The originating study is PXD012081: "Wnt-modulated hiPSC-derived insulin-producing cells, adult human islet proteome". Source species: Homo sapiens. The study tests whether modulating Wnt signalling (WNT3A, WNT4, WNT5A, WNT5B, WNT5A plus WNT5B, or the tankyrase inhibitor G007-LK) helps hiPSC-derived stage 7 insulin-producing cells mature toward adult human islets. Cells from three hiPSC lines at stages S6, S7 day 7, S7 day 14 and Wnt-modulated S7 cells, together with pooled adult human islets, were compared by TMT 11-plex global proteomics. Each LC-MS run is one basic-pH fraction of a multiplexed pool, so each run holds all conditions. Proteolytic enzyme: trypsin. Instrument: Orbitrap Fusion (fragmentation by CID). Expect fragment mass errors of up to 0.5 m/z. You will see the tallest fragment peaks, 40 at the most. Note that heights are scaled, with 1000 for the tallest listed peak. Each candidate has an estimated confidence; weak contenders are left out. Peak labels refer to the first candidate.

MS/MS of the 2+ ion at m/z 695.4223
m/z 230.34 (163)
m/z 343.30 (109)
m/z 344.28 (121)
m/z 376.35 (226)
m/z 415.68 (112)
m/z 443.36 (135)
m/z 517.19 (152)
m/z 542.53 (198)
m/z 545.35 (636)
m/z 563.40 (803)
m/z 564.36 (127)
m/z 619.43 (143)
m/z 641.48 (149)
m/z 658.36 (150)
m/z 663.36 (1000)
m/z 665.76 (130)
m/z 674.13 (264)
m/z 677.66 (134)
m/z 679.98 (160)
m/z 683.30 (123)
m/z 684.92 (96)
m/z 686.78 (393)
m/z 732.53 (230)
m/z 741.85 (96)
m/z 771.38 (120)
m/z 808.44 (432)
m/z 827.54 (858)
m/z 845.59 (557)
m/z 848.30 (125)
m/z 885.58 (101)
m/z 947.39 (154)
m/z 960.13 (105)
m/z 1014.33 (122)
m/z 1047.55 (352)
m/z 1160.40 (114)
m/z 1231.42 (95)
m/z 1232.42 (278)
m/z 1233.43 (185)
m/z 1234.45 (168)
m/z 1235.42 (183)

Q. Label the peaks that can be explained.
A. 376.35 -> y1 | 619.43 -> y3 | 732.53 -> y4 | 845.59 -> y5 | 1047.55 -> y7 | 343.30 -> b1 | 545.35 -> b3 | 658.36 -> b4 | 885.58 -> b6 | 686.78 -> precursor-18^2

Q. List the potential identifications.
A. (+229.16)-LSDILNEK(+229.16)
Probability correct: 99%

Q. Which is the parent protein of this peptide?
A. Fanconi anemia group I protein (FANCI, Q9NVI1), residues 781 to 788.

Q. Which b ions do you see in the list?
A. b1, b3, b4 and b6.